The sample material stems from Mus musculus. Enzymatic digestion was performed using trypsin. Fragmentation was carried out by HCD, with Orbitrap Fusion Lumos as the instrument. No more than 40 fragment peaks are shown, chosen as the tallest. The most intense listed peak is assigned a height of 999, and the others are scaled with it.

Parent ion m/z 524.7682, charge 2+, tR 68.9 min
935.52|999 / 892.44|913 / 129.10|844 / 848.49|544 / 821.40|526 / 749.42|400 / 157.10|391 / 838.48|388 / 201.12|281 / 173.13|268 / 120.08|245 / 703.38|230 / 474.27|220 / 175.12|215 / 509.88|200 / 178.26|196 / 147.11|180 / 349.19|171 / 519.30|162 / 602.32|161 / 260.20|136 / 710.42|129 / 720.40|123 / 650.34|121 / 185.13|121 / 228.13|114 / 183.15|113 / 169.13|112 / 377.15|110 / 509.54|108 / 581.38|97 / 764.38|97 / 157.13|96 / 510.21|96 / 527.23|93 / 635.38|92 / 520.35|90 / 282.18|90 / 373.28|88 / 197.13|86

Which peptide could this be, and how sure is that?
1. [+43.0058]-IAGNMGLAMK: highly likely, 90%

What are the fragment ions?
- a_1, 129.10
- y_1, 147.11
- b_1, 157.10
- b_2, 228.13
- y_3, 349.19
- y_5, 519.30
- y_6, 650.34
- y_7, 764.38
- y_8, 821.40
- y_9, 892.44

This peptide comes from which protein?
Sterol carrier protein 2 (Scp2, P32020), residues 525 to 534.

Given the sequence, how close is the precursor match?
m/z calculated: 524.7675. Resulting error: +1.3 ppm.

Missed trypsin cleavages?
Missed cleavages: none.